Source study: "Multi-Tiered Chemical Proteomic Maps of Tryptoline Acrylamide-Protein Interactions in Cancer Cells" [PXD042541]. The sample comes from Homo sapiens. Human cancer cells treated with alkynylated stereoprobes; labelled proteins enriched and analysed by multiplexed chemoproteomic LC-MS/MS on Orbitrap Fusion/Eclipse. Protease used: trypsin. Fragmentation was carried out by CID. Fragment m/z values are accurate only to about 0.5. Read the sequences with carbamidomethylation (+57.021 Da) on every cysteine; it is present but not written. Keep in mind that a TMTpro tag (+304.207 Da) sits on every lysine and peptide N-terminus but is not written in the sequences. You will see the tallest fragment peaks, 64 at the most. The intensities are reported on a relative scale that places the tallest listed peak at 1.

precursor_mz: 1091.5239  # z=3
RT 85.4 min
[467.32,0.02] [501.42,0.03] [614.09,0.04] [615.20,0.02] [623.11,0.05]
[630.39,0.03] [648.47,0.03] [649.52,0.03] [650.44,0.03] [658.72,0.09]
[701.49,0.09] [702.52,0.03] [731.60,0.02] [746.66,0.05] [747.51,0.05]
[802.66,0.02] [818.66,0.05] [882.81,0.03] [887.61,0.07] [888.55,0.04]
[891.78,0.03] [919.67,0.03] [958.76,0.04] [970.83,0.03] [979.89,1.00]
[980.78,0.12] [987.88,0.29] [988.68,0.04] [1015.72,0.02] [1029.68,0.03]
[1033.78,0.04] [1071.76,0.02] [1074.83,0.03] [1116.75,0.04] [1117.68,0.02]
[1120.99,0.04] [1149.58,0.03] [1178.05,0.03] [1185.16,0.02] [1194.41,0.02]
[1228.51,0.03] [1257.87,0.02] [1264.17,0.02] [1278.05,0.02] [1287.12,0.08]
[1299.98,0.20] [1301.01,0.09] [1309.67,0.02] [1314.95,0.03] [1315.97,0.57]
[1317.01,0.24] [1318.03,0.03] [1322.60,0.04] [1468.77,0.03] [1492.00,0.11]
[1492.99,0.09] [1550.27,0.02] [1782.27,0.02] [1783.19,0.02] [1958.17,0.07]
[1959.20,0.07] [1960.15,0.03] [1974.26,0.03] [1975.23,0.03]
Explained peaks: -
Candidates, best first: no reliable match
Precursor neutral mass: 3271.550 Da